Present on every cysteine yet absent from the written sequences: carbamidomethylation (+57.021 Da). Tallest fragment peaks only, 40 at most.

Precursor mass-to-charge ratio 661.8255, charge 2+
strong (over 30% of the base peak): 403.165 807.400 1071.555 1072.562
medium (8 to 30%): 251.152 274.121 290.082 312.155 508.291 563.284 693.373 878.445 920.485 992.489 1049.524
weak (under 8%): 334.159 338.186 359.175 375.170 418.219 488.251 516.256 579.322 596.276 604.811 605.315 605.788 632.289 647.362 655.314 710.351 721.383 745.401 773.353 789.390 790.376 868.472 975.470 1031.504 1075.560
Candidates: {"ICELPFNSTNK": "50%", "ICEIPFNSTNK": "50%"}
Leucine and isoleucine cannot be told apart here.
Ions assigned (first sequence):
274.121 → b2
290.082 → internal CE
375.170 → a3
403.165 → b3
488.251 → a4
516.256 → b4
563.284 → y5
596.276 → y10-H2O^2
710.351 → y6
789.390 → y7-H2O
790.376 → y7-NH3
807.400 → y7
920.485 → y8
1031.504 → y9-H2O
1049.524 → y9

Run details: Origin (species): Adineta vaga. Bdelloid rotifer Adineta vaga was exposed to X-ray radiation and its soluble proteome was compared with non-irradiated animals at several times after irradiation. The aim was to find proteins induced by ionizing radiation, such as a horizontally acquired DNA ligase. The sample: material: whole animal soluble protein extract. The sample was digested using trypsin. Measured on timsTOF Pro.